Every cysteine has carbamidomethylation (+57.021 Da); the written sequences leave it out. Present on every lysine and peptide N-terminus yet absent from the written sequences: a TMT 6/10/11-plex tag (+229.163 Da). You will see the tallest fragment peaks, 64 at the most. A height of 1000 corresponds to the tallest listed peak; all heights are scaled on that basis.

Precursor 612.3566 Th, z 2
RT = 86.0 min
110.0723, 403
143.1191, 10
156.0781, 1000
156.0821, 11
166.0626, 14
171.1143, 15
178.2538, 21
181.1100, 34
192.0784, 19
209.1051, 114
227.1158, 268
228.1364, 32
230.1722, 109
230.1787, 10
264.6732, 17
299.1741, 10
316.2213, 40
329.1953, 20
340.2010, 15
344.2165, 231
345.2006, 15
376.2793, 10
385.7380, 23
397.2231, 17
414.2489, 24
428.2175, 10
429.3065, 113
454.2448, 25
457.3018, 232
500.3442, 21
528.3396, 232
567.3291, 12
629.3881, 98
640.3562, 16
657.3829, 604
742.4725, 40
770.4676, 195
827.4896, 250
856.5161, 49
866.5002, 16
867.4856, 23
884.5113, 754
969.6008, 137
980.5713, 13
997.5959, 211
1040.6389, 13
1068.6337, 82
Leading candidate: NIAELGGLAH
Confidence in the match: 0.99
Modified residues: only the fixed ones | Elemental formula: C51[13C]4H91N14[15N]O16 | Error: +9.3 ppm | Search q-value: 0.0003 | Protein match: Proton-translocating NADH-quinone oxidoreductase, chain M (Dhaf_3742, B8FRJ8) | Position in protein: 377-386 | Taxon: Desulfitobacterium hafniense | Peptide ends: one end was not made by the enzyme | Order not fixed by the main ion series: none
Peak assignments:
m/z 110.07: immonium H
m/z 143.12: internal-LG-28
m/z 156.08: y(1)
m/z 171.11: internal-LG
m/z 209.11: y(2)-18
m/z 227.12: y(2)
m/z 228.14: internal-LGG
m/z 230.17: tag ion
m/z 299.17: internal-GGLA
m/z 316.22: a(1)
m/z 340.20: y(3)
m/z 344.22: b(1)
m/z 397.22: y(4)
m/z 429.31: a(2)
m/z 454.24: y(5)
m/z 457.30: b(2)
m/z 500.34: a(3)
m/z 528.34: b(3)
m/z 567.33: y(6)
m/z 629.39: a(4)
m/z 640.36: b(4)-17
m/z 657.38: b(4)
m/z 742.47: a(5)
m/z 770.47: b(5)
m/z 827.49: b(6)
m/z 856.52: a(7)
m/z 866.50: b(7)-18
m/z 867.49: b(7)-17
m/z 884.51: b(7)
m/z 969.60: a(8)
m/z 980.57: b(8)-17
m/z 997.60: b(8)
m/z 1040.64: a(9)
m/z 1068.63: b(9)

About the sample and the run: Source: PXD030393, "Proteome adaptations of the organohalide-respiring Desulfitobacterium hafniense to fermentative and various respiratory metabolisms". Sample: Desulfitobacterium hafniense DCB-2. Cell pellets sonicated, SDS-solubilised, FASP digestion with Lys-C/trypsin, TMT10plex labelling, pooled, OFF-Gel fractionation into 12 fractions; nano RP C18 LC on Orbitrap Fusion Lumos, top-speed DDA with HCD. Experimental condition: strain: DCB-2; material: cells; extract: OFF-Gel peptide fraction; fraction: 04. The proteins were cleaved with trypsin. Fragmentation: HCD; instrument: Orbitrap Fusion Lumos.